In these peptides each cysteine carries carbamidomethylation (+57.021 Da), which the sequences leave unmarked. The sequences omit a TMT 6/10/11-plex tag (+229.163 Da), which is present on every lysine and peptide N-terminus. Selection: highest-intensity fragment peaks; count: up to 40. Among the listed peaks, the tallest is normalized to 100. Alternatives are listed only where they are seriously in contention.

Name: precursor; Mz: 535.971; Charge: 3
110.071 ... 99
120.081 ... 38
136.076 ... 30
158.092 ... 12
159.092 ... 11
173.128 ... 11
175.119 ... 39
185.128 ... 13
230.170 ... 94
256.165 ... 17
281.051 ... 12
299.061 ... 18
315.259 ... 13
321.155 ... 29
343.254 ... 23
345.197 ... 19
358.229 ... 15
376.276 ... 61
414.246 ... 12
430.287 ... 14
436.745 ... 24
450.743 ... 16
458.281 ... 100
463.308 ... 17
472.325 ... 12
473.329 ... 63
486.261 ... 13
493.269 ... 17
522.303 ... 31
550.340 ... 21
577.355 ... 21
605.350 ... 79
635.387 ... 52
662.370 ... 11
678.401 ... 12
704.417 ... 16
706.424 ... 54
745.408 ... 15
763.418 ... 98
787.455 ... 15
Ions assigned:
175.12,y_1 +R
522.30,y_4 +ALY
635.39,y_5 +L
706.42,y_6 +A
343.25,b_1 +I
458.28,b_2 +D
605.35,b_3 +F
763.42,b_5 +TG
450.74,b_6^2+ +H
486.26,b_7^2+ +A
158.09,y_1-17
321.16,y_2-17
745.41,b_5-18
315.26,a_1
430.29,a_2
577.36,a_3
185.13,int. AL
256.17,int. ALA
110.07,Imm-H
120.08,Imm-F
136.08,Imm-Y
230.17,whole tag
Peptide call: IDFTGHALALYR, probability 0.99
Modifications: only the fixed ones | Formula: C72[13C]4H117N18[15N]O19 | Calculated monoisotopic mass: 1604.8878 Da | Intensity explained: 71% | Neutral mass: 1604.891 Da | Peptide ends: one end was not made by the enzyme | Residues whose order the peaks leave open: T4-G5, A9-Y11

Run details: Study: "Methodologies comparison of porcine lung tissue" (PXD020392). The sample derives from Sus scrofa domesticus. The study compares lung proteomes of control pigs and pigs that breathed hydrogen sulfide, using this as a test case for MS2, SPS-MS3 and real-time-search MS3 acquisition of TMT-labelled peptides. All conditions are pooled in one TMT 11-plex, so each run holds a mix of control and H2S samples and differs only in acquisition method. Experimental condition: material: lung tissue; tmt mix: control and hydrogen sulfide inhalation lung samples; fraction: fraction 4. Cleaved with trypsin. The peptide ions were fragmented by HCD; the mass spectrometer was Orbitrap Fusion Lumos.